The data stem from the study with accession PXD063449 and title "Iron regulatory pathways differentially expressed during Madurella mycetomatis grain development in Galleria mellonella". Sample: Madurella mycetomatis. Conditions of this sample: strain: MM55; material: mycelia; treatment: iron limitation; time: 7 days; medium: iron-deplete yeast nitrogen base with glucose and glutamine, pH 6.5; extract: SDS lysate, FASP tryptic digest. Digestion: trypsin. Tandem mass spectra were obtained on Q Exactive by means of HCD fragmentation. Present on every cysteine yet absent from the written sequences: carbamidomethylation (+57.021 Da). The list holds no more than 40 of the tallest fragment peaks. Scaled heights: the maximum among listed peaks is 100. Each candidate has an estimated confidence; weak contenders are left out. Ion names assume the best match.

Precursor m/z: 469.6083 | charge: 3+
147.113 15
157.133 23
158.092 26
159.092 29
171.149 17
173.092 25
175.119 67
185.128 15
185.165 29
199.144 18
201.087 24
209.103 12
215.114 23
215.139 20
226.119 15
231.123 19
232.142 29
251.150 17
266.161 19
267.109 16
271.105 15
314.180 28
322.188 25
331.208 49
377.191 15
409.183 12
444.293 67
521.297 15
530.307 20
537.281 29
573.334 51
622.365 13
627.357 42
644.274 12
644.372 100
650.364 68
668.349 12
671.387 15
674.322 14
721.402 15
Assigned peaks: 157.133 [internal-AL-CO], 158.092 [y1-NH3], 173.092 [internal-EA-CO], 175.119 [y1], 185.128 [internal-AL], 201.087 [internal-EA], 215.114 [y2-NH3], 232.142 [y2], 266.161 [b2], 267.109 [internal-HE], 314.180 [y3-NH3], 331.208 [y3], 377.191 [b3-H2O], 409.183 [internal-HEAA], 444.293 [y4], 537.281 [b5], 573.334 [y5], 622.365 [a6], 644.372 [y6], 650.364 [b6]
Interpretation: KHEAALIAEIVGR
Certainty: very strong, 99%
Other possibilities: -
PTMs: none | Chemical formula: C62H107N19O18 | Precursor error: -0.8 ppm | Share of listed intensity explained: 65% | Backbone bonds with an ion: 9 of 12 | Precursor neutral mass: 1405.803 Da | Residues whose order the peaks leave open: K1-H2, E3-A5